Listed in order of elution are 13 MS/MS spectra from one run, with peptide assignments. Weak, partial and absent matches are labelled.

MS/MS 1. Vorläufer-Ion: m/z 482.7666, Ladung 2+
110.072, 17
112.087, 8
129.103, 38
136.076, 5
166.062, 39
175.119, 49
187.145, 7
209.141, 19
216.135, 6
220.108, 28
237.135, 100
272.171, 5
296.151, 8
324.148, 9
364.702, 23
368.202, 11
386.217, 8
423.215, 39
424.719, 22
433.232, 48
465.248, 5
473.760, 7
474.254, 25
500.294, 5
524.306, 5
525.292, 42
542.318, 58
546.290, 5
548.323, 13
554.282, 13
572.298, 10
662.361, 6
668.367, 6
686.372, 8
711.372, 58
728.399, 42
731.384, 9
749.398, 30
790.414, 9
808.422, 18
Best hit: VHWPNRR
Estimated probability: 60%
Next best: something unlisted [40%]
Peak identities:
y1 175.119
y4 542.318
y5 728.399
y5²⁺ 364.702
y6²⁺ 433.232
b2 237.135
b3 423.215
b6 790.414
y4-H2O 524.306
y4-NH3 525.292
y5-NH3 711.372
y6-NH3²⁺ 424.719
a2 209.141
parent-H2O²⁺ 473.760
parent-NH3²⁺ 474.254
HW-CO internal 296.151
HW internal 324.148
WPNR internal 554.282
imm(H) 110.072
imm(R-NH3) 112.087

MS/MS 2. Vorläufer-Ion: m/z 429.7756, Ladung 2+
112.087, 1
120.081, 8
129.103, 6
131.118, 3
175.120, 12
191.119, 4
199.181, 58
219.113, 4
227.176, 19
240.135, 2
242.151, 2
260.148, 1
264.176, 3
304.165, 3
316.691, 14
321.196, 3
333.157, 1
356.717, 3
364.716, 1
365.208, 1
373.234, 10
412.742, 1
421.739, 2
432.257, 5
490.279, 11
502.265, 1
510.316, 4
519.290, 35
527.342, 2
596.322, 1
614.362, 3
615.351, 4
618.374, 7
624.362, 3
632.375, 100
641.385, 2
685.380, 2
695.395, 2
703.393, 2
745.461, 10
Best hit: LILSKER
Estimated probability: 95%
Peak identities:
y1 175.120
y2 304.165
y3 432.257
y4 519.290
y4²⁺ 260.148
y5 632.375
y5²⁺ 316.691
y6 745.461
y6²⁺ 373.234
b2 227.176
y4-NH3 502.265
y5-H2O 614.362
y5-NH3 615.351
y6-NH3²⁺ 364.716
a2 199.181
imm(R-NH3) 112.087

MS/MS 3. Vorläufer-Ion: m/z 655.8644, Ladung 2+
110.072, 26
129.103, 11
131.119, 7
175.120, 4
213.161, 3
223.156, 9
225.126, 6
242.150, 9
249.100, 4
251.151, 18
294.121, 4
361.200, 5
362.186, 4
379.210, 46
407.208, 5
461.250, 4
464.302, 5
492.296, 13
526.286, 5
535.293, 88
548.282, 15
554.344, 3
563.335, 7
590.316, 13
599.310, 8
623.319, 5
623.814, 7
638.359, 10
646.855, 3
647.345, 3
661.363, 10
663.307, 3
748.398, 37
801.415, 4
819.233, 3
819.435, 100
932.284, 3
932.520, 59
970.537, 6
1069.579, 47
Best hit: unidentified

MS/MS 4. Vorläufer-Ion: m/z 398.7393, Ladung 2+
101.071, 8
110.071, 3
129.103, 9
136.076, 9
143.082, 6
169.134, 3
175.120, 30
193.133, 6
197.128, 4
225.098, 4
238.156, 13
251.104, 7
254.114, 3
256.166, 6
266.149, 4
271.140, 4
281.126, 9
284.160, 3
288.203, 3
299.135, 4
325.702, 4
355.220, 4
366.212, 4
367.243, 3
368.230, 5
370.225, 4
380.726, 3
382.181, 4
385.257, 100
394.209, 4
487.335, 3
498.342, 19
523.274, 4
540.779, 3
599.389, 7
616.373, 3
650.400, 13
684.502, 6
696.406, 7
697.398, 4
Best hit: VPAGSPLR
Estimated probability: 65%
Next best: something unlisted [35%]
Peak identities:
y1 175.120
y2 288.203
y3 385.257
y7 697.398
b2 197.128
y3-H2O 367.243
y3-NH3 368.230
b5-H2O 394.209
a2 169.134

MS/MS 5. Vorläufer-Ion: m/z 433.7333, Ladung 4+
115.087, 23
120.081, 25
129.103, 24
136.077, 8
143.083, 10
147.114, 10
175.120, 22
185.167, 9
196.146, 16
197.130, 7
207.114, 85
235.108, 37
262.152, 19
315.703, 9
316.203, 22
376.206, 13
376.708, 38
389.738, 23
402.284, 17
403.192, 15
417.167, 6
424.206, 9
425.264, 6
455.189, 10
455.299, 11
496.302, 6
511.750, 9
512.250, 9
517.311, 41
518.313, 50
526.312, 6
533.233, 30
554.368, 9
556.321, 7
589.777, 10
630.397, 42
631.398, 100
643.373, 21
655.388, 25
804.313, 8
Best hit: not identified

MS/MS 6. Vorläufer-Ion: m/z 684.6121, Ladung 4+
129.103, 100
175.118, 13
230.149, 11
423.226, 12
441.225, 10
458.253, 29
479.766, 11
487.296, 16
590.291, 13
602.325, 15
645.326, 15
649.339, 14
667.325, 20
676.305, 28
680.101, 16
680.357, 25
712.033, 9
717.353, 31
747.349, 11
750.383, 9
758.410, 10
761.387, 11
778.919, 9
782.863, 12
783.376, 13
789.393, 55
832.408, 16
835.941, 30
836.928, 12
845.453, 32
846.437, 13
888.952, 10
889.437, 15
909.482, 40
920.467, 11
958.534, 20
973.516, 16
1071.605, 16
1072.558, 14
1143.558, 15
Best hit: none found
Part of the spectrum fits: RPDGSYIKFDENAAVIIKDDKSPR/4 at m/z 684.36, with y1 175.118, y4 487.296, y5 602.325, b6 676.305, y6 717.353, b7 789.393, y7 845.453, y8 958.534

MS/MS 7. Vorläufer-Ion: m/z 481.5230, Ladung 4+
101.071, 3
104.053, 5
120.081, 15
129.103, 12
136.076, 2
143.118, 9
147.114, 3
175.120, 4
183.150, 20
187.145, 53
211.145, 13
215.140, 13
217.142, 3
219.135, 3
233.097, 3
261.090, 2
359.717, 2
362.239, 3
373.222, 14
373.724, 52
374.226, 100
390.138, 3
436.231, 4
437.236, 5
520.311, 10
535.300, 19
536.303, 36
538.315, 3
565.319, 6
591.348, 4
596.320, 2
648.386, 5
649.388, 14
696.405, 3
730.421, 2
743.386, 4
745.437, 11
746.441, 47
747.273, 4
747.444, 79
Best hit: MEEIKKAILEFASASKK
Estimated probability: 90%
Peak identities:
y1 147.114
y3 362.239
y4²⁺ 217.142
y5 520.311
y6 591.348
b2 261.090
b3 390.138
y1-H2O 129.103
y10-H2O²⁺ 538.315
a2 233.097
imm(M) 104.053
imm(F) 120.081

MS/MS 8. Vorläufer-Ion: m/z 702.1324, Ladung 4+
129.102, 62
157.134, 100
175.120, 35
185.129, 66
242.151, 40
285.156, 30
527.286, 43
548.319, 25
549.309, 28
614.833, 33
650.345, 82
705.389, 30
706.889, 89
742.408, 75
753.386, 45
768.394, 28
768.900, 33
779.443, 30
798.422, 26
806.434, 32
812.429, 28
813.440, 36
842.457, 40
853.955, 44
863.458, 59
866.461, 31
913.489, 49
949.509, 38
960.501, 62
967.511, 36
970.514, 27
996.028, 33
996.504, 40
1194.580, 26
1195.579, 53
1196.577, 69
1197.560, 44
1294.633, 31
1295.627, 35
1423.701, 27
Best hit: unassigned

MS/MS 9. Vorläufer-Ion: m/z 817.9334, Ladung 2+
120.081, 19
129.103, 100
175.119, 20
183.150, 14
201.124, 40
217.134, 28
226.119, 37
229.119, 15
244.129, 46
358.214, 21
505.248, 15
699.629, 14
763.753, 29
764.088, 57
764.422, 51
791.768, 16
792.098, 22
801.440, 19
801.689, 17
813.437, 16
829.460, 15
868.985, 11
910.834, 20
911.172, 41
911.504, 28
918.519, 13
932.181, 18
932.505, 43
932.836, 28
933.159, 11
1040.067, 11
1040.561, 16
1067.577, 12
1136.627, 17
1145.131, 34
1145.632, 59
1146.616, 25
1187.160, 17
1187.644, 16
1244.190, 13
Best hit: no confident match

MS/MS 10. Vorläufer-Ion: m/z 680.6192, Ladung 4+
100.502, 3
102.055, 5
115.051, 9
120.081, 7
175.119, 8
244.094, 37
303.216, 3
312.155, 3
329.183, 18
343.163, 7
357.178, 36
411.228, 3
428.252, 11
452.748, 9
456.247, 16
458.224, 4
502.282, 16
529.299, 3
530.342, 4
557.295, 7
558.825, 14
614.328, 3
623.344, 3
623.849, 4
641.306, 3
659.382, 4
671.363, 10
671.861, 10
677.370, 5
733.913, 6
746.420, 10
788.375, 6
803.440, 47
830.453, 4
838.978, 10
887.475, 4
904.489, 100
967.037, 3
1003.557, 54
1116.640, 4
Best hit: HINEFFPGTPLLDVLKDGRPQLGR
Estimated probability: 55%
Next best: something unlisted [45%]
Peak identities:
y1 175.119
y12²⁺ 677.370
y13²⁺ 733.913
y15²⁺ 838.978
b5 641.306
b6 788.375
y4-NH3 456.247
b5-H2O²⁺ 312.155
imm(E) 102.055
imm(F) 120.081

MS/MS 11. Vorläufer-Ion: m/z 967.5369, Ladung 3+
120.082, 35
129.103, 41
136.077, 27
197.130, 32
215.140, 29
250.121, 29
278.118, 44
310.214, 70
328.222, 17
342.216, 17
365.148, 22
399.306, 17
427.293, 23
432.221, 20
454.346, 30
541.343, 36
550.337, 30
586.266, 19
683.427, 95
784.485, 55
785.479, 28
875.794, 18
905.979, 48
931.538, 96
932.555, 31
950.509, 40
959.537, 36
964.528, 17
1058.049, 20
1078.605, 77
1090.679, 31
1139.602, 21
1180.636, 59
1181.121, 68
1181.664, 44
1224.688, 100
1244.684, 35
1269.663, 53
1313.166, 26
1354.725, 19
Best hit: ITLVNPPKINPPFDEFFFTPK(ac)QLR
Estimated probability: 90%
Peak identities:
y5 683.427
y5²⁺ 342.216
y6 784.485
y7 931.538
y8 1078.605
y10 1354.725
y14²⁺ 905.979
y19²⁺ 1180.636
b2 215.140
b3 328.222
b4 427.293
b5 541.343
b10 1090.679
b2-H2O 197.130
b3-H2O 310.214
PPKIN internal 550.337
imm(F) 120.082

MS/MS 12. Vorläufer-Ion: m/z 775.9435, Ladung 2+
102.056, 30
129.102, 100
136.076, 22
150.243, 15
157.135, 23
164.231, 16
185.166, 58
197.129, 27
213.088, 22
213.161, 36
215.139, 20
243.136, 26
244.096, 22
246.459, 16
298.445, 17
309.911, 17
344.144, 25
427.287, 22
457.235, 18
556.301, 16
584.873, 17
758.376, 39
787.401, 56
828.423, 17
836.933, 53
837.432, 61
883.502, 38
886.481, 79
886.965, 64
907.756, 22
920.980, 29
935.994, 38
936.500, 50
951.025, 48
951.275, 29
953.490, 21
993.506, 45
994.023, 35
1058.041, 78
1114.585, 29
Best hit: no confident match

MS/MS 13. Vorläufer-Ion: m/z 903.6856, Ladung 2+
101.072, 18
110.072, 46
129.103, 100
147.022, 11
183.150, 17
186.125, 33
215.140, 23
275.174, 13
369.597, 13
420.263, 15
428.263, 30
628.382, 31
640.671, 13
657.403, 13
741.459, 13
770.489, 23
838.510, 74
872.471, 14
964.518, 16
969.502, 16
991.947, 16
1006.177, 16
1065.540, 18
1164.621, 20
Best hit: none found

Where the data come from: Species: Desulfofundulus sp. TPOSR. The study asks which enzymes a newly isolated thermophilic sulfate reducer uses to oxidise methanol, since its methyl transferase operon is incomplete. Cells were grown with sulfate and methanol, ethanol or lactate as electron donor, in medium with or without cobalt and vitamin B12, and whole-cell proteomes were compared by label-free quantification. Sample details: strain: TPOSR (DSM 110707); genome: GCF_011393055.1; material: cells; treatment: lactate (20 mM) as electron donor; time: mid-exponential phase. Protein digestion was performed with trypsin. MS/MS on Orbitrap Exploris 480, fragmentation by HCD.